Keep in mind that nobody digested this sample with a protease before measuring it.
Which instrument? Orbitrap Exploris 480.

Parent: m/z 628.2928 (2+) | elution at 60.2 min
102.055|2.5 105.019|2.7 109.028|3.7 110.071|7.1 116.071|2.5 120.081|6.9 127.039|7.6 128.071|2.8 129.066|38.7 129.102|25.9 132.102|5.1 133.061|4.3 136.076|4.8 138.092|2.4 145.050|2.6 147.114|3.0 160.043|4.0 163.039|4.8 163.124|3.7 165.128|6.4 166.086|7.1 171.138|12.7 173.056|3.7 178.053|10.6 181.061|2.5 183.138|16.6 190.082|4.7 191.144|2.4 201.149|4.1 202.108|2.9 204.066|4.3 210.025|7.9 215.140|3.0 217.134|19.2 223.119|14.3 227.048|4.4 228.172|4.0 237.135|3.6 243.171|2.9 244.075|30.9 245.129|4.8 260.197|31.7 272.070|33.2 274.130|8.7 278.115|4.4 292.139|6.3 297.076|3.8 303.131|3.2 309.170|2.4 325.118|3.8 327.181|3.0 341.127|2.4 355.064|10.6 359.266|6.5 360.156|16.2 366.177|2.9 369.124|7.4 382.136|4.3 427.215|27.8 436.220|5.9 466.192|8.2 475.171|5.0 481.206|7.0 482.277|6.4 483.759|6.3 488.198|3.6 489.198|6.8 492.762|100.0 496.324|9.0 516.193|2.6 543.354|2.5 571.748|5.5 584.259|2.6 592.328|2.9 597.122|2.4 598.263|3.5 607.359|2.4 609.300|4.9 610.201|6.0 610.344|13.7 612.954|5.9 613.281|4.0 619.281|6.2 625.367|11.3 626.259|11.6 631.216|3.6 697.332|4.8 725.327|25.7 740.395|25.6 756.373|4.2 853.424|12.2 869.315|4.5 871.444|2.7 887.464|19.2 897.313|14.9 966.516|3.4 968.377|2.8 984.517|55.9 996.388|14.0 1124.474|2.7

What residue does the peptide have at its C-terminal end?
Leucine or isoleucine (L/I).

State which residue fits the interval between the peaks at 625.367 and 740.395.
With a residue mass of 115.027, aspartate (D) matches the gap of 115.028.

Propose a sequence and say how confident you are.
[Gln->pyro-Glu]-QC[Carbamidomethyl]PFDEHVKL - high, 99%

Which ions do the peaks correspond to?
imm E 102.055, imm H 110.071, imm F 120.081, y1 132.102, int(PF-CO) 217.134, int(VK) 228.172, int(HV) 237.135, y2-NH3 243.171, a2 244.075, int(PF) 245.129, y2 260.197, b2 272.070, a3 341.127, y3 359.266, int(PFD) 360.156, int(EHV) 366.177, b3 369.124, int(DEH) 382.136, int(DEHV) 481.206, y8-H2O++ 483.759, a4 488.198, int(PFDE) 489.198, y8++ 492.762, y4 496.324, b4 516.193, y5-H2O 607.359, y5 625.367, int(PFDEH) 626.259, b5 631.216, int(PFDEHV) 725.327, y6 740.395, y7 887.464, b7 897.313, y8 984.517, b8 996.388

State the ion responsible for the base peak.
The m/z 492.762 peak is y8++, meaning the last 8 residues (PFDEHVKL), charge 2+.

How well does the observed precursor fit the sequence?
Calc. m/z 628.2924, error +0.6 ppm.